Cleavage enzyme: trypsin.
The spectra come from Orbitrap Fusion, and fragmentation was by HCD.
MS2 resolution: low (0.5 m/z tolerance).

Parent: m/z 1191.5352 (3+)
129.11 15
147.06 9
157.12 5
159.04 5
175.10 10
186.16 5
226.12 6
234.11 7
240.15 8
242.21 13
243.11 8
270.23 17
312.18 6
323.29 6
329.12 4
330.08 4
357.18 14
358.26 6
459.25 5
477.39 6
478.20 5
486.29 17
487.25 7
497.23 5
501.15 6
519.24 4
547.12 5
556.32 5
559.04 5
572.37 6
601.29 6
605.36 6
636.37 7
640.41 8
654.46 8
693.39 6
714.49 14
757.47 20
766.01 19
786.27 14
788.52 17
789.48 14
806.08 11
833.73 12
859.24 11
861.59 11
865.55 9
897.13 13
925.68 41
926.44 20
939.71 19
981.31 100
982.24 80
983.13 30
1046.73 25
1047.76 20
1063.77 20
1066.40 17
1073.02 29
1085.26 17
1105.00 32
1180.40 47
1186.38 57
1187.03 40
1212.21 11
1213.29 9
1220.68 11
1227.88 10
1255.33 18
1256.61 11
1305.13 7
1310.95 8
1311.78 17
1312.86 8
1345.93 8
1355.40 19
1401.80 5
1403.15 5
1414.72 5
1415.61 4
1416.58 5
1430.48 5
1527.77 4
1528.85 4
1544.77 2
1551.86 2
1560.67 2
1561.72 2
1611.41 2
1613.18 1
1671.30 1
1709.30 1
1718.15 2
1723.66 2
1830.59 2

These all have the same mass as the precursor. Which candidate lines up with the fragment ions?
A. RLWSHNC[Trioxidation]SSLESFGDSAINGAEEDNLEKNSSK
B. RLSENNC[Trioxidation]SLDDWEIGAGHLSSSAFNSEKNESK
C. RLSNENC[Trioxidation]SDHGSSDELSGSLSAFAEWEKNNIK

Best fit: B

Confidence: 0.90
Labelled peaks: a1 or y1-H2O (129.11); y1 (147.06); immonium W (159.04); y2 (234.11); a2 (242.21); b2 (270.23); a3 (329.12); b3 (357.18); y4-H2O (459.25); y4 (477.39); b4 (486.29); b4 M+1 (487.25); a5 (572.37); y5 (605.36); b6 (714.49); b13^2 (806.08); y16^2 (861.59); b7 (865.55); y17^2 (897.13); y18^2 (925.68); y20^2 (1046.73); y29^3 (1073.02); b10 (1180.40); y13 (1414.72); y13 M+1 (1415.61); y26^2 (1430.48); y14 (1527.77); y14 M+1 (1528.85); b14 (1723.66)